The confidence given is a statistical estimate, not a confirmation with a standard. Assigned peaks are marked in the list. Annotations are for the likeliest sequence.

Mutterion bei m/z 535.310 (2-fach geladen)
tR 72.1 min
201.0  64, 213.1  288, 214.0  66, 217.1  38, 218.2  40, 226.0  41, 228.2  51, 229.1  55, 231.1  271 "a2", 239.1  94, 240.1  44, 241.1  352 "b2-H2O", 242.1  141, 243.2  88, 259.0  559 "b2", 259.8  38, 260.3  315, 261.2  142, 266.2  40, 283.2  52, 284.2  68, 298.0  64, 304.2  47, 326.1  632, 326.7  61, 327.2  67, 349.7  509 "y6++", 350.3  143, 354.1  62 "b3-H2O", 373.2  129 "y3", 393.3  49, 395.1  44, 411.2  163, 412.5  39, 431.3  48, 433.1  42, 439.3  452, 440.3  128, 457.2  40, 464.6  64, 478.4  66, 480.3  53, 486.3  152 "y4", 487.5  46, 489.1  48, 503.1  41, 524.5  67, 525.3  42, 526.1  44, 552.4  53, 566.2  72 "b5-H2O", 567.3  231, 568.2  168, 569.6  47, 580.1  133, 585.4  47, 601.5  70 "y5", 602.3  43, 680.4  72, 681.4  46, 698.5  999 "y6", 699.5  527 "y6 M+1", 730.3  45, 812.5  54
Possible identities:
1) EEIPDLLKL (99%)
Modified residues: none
Formula: C49H84N10O16
Share of listed intensity explained: 42%
Cleavages seen: 5 of 8
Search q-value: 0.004
Observed mass: 1068.605 Da
Cleavage: one end was not made by the enzyme
Order taken from the database: L7-L9

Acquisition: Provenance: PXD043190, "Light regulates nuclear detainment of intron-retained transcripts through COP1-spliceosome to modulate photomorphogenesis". The material is from Arabidopsis thaliana. Recorded for this sample: genotype: DCS5 overexpression (YFP tag); treatment: immunoprecipitation bait DCS5 (YFP tag). The protein sample was treated with trypsin for digestion. The measurements used Orbitrap Fusion as the mass spectrometer and HCD for fragmentation. Fragment masses are of low resolution, good to about 0.5 m/z.